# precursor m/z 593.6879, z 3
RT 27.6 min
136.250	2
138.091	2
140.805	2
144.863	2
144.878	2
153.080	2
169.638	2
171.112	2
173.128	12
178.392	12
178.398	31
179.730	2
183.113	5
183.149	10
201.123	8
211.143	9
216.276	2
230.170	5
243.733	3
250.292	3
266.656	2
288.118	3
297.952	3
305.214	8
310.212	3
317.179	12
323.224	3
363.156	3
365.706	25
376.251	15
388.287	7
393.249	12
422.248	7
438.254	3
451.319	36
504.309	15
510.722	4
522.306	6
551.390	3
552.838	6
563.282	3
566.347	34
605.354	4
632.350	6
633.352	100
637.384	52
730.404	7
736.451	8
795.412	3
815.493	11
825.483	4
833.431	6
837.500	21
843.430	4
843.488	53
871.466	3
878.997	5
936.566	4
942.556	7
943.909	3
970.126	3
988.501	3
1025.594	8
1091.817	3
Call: (tmtpro)-AQEPLVTVADK(tmtpro)
P(correct): 0.99
Other possibilities: none
PTMs: a TMTpro tag on the N-terminus and a TMTpro tag on K11 | Calculated monoisotopic mass: 1778.0435 Da | Cleavages seen: 10 of 10 | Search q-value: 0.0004 | From protein: Pre-mRNA-splicing factor CWC26 (BUD13, P46947) | Protein positions: 105-115 | Species: Saccharomyces cerevisiae | Residues the ladder does not order: none
Assignments: 451.32: y1 | 566.35: y2 | 637.38: y3 | 736.45: y4 | 837.50: y5 | 936.57: y6 | 376.25: b1 | 504.31: b2 | 633.35: b3 | 730.40: b4 | 843.49: b5 | 942.56: b6 | 825.48: b5-H2O | 1025.59: b7-H2O | 605.35: a3 | 815.49: a5 | 171.11: int. VA | 173.13: int. VT-CO | 183.11: int. VT-H2O | 183.15: int. PL-CO | 201.12: int. VT | 211.14: int. PL | 310.21: int. PLV | 305.21: whole tag

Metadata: organism=Saccharomyces cerevisiae. Experimental condition: strain: W303; material: cells; genotype: wild type; medium: YEPD (yeast extract, peptone, glucose); method: TMT isobaric labelling. The protease here was trypsin. These are HCD spectra.